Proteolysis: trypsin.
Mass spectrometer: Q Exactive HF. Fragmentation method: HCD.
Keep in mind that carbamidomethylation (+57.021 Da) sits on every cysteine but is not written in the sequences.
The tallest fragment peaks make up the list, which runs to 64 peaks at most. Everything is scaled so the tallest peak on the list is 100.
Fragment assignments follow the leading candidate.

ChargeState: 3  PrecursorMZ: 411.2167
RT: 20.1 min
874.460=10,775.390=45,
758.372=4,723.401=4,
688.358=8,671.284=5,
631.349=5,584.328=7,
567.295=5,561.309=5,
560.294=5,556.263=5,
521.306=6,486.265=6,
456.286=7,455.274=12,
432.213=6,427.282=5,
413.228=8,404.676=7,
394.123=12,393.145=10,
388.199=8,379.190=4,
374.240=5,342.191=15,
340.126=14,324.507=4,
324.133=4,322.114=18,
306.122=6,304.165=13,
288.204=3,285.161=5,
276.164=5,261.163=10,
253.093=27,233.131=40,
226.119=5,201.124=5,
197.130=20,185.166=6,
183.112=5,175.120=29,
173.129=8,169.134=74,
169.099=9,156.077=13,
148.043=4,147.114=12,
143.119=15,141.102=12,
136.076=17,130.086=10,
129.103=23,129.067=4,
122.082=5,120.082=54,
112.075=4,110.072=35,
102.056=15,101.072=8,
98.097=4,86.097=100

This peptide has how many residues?
It has 11 residues.

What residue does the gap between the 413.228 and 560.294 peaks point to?
The gap equals 147.066 and corresponds to phenylalanine (F), which has a residue mass of 147.068.

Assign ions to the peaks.
y1 +R	175.120
y3 +HT	413.228
y4 +F	560.294
y6 +GA	688.358
y7 +S	775.390
y7²⁺	388.199
y8 +V	874.460
y9²⁺ +P	486.265
y9³⁺	324.507
y7-H2O²⁺	379.190
b2-CH4SO	197.130
a2	233.131
internal-GA-CO	101.072
internal-GA	129.067
imm. L/I	86.097
imm. H	110.072
imm. F	120.082

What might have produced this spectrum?
M[+15.9949]LPVSGAFHTR
ID confidence: almost certain, 99%